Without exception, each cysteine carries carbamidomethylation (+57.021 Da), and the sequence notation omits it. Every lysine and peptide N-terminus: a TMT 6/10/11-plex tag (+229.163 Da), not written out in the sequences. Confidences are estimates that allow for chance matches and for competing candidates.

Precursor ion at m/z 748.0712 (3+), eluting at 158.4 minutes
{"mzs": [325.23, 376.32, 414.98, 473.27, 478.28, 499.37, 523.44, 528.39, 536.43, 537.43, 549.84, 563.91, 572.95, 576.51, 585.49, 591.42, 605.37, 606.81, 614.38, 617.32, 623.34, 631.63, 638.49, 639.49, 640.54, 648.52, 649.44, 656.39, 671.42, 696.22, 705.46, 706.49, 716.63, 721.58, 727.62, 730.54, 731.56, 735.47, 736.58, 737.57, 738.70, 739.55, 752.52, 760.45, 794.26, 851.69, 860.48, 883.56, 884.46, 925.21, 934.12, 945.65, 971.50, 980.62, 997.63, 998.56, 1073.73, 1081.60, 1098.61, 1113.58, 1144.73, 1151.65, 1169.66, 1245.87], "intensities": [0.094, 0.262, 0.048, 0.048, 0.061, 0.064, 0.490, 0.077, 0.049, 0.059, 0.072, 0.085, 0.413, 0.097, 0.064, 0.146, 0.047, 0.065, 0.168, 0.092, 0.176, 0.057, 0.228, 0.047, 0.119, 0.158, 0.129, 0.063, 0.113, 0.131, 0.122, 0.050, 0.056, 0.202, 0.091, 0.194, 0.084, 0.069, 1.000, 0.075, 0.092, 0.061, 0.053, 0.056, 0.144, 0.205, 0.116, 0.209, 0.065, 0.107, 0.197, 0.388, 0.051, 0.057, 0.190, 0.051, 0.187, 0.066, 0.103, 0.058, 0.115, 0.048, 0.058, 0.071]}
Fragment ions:
y1 376.32
y2 523.44
y3 638.49
y4 752.52
y5 883.56
y6 997.63
y6++ 499.37
y7 1098.61
y7++ 549.84
y8 1169.66
y8++ 585.49
b2 478.28
b3 591.42
b4 648.52
b7 945.65
b8 1073.73
b8++ 537.43
b9 1144.73
b9++ 572.95
b10 1245.87
b10++ 623.34
b14++ 860.48
b15++ 934.12
y4-NH3 735.47
y6-NH3 980.62
y7-NH3 1081.60
y8-H2O 1151.65
y8-H2O++ 576.51
y9-H2O++ 640.54
y11-H2O++ 738.70
b8-H2O++ 528.39
b9-H2O++ 563.91
b11-H2O++ 671.42
b14-H2O++ 851.69
b15-H2O++ 925.21
a5 721.58
y3 isotope 639.49
y5 isotope 884.46
y6 isotope 998.56
Proposed sequence: TFIGTPVQATNMNDFK
Reliability: firm
Alternative assignments: none found
PTMs: only the fixed ones | Molecular formula: C95[13C]8H162N22[15N]2O29S | Monoisotopic mass: 2241.1869 Da | Error: +2.2 ppm | Intensity explained: 64% | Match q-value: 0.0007 | Protein's organism: Homo sapiens | Neutral mass: 2241.192 Da | Cleavage: one end was not made by the enzyme | Stretches of unproven order: T1-F2, T5-V7

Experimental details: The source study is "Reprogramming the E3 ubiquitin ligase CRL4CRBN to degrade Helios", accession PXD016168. The sample comes from Homo sapiens. Sample details: run type: fraction series; strain: Jurkat; material: cells; health: T-cell acute lymphoblastic leukemia cell line; time: 4 hours; tmt channels: vehicle (DMSO) x3, ALV1 1 µM, ALV2 1 µM; fraction: 18. Digestion of the proteins employed trypsin. Measured on Orbitrap Fusion Lumos (CID). Fragment m/z values are accurate only to about 0.5.